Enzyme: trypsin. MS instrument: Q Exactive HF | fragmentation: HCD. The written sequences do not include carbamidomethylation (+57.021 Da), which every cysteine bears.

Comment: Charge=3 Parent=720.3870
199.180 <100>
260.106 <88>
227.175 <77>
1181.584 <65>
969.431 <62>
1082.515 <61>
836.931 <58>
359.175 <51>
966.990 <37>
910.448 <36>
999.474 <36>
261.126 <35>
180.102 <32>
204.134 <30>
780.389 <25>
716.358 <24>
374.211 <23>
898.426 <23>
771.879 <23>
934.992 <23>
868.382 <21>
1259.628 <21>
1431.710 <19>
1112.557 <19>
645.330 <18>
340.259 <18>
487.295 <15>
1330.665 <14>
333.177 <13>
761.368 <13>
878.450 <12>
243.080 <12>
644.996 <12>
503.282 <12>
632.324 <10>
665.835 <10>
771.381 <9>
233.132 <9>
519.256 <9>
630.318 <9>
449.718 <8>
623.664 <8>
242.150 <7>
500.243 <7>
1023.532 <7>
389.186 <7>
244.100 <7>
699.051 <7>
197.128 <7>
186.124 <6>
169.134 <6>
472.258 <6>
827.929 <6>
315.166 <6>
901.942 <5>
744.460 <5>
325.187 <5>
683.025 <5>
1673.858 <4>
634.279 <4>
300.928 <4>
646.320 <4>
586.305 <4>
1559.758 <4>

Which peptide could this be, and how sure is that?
{"ILLM[Oxidation]LQTAFITHEEGLEGK": "confident, 99%"}

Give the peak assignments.
186.124	y2-H2O
199.180	a2
204.134	y2
227.175	b2
233.132	internal-LM[Oxidation]-CO
242.150	internal-LQ
261.126	internal-LM[Oxidation]
315.166	y3-H2O
333.177	y3
340.259	b3
374.211	internal-LLM[Oxidation]
389.186	internal-M[Oxidation]LQ
449.718	y8^2+
487.295	b4
500.243	y9^2+
503.282	y5
630.318	y11^2+
632.324	y6
644.996	y17^3+
645.330	y17^3+ iso1
665.835	y12^2+
699.051	prec-CH4SO^3+
716.358	y13^2+
761.368	y7
771.381	y14-H2O^2+
771.879	y14-NH3^2+
780.389	y14^2+
827.929	y15-H2O^2+
836.931	y15^2+
878.450	y16-CH4SO^2+
898.426	y8
901.942	y16-NH3^2+
910.448	y16^2+
934.992	y17-CH4SO^2+
966.990	y17^2+
999.474	y9
1023.532	y18^2+
1112.557	y10
1259.628	y11
1330.665	y12
1431.710	y13
1559.758	y14
Likely interfering peptide: MQVITFSDWADK (2+), giving b2 260.106, b3 359.175, b4 472.258, y4 519.256, y5 634.279, y7 868.382, y8 969.431, y9 1082.515, y10 1181.584